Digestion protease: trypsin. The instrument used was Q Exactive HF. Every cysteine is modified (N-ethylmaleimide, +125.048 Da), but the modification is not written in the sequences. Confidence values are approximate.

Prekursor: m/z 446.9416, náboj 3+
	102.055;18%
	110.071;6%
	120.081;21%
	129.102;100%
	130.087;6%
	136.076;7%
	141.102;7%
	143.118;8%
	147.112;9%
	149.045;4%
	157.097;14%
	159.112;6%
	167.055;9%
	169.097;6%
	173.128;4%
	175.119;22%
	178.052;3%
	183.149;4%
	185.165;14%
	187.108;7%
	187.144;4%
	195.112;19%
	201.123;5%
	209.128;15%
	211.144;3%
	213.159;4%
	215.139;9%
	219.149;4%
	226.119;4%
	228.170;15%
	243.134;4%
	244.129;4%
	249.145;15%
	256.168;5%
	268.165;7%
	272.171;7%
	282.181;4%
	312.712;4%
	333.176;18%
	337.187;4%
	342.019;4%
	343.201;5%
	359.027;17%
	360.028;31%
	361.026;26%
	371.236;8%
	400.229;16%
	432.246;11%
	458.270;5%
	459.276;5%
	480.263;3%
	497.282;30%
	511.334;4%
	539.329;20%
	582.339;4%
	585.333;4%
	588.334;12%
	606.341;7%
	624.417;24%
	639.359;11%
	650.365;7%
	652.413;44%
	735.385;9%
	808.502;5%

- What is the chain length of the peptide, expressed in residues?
  The peptide is 13 residues long.

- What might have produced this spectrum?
  TLRPALVGVVKDA 99%

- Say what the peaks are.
  652.413 b6 | 624.417 a6 | 539.329 b5 | 333.176 y3 | 588.334 y6 | 432.246 y4 | 215.139 b2 | 371.236 b3 | 808.502 b8 | 187.144 a2 | 511.334 a5